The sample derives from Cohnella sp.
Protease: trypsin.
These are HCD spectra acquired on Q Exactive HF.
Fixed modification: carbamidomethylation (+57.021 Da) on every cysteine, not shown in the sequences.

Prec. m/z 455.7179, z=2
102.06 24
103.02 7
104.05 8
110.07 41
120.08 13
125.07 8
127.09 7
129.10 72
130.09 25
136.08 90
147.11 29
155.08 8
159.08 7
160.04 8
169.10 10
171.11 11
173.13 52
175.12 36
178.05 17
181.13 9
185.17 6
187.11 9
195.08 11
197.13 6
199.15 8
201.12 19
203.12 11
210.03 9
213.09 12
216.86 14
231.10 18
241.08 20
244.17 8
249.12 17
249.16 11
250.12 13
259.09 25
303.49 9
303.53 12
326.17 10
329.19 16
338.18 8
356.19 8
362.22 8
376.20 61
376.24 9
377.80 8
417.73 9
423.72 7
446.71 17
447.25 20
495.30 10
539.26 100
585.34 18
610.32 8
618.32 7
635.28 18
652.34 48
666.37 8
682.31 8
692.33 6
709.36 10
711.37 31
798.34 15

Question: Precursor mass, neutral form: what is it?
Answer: Neutral mass: 909.421 Da; formula: (m/z − 1.00728) × 2.

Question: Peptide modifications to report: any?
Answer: The answer is no.

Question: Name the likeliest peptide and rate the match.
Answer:
1. EEIYSNR 0.90

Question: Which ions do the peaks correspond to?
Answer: 102.06: a_1; 136.08: Imm-Y; 175.12: y_1; 231.10: a_2; 241.08: b_2-H2O; 259.09: b_2; 376.20: y_3; 446.71: prec-H2O 2+; 539.26: y_4; 652.34: y_5

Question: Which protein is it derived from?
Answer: Hypoxanthine phosphoribosyltransferase (hpt, A0ABT6TS70, Cohnella hashimotonis), residues 174 to 180.

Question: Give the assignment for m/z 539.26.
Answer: Identity of m/z 539.26: y_4 - the last 4 residues (YSNR), charge 1+.

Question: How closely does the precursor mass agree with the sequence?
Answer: That is an error of +2.2 ppm, since the calculated m/z is 455.7169.

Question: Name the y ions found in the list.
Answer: y1, y3, y4 and y5.